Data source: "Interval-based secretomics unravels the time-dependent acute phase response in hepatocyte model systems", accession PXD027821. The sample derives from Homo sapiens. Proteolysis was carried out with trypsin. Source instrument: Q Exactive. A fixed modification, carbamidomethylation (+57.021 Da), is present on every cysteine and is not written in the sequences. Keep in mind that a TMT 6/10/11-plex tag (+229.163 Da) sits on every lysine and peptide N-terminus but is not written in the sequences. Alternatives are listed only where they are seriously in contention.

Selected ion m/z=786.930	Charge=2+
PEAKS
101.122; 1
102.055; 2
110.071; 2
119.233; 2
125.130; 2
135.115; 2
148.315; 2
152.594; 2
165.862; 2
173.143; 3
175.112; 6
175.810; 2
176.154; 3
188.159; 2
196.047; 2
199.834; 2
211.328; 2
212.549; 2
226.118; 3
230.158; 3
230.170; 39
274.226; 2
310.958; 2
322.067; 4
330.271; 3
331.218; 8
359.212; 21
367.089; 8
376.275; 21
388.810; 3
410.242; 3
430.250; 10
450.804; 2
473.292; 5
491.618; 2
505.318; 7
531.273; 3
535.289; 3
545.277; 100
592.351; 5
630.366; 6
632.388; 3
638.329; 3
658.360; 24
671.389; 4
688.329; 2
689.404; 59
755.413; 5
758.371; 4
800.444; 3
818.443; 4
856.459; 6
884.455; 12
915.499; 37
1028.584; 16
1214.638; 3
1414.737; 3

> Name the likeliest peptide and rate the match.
{"EADLPEPSEK": "99%"}

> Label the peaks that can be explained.
mz,ion
545.277,b3
689.404,y4
230.170,tag ion
915.499,y6
658.360,b4
376.275,y1
359.212,b1
1028.584,y7
884.455,b6
430.250,b2
331.218,a1
505.318,y2
856.459,a6
630.366,a4
755.413,b5
592.351,y3
818.443,y5
671.389,y4-18
1214.638,y9
102.055,imm(E)

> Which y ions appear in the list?
y1, y2, y3, y4, y5, y6, y7 and y9.

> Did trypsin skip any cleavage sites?
Count: 0.